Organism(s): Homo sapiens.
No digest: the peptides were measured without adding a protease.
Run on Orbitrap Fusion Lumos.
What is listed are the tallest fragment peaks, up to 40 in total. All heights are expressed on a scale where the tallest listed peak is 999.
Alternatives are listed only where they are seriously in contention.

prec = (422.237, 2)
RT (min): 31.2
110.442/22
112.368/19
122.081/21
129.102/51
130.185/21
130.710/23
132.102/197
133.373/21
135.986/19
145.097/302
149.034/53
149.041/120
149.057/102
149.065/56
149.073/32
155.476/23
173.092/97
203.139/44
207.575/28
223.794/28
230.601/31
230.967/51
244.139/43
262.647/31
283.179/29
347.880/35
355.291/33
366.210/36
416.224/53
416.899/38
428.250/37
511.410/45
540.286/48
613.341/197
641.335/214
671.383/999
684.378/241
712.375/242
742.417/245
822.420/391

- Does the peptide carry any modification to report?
  No modifications to list.

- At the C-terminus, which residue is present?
  L/I (leucine or isoleucine).

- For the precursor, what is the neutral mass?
  842.459 Da, from (m/z − 1.00728) × 2.

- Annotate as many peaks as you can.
  132.102 is y1+, 145.097 is a2+, 173.092 is b2+, 203.139 is y2+, 244.139 is int RS, 416.224 is b4+, 428.250 is y5+, 613.341 is a7+, 641.335 is b7+, 671.383 is y7+, 684.378 is a8+, 712.375 is b8+, 742.417 is y8+

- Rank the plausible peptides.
  TARSGPAAL
Confidence in the match: 0.90

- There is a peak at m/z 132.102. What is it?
  m/z: 132.102 | Ion: y1+ | Description: the last residue (L), charge 1+

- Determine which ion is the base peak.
  For m/z 671.383, the assignment is y7+: the last 7 residues (RSGPAAL), charge 1+.

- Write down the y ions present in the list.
  y1, y2, y5, y7 and y8.

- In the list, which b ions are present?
  b2, b4, b7 and b8.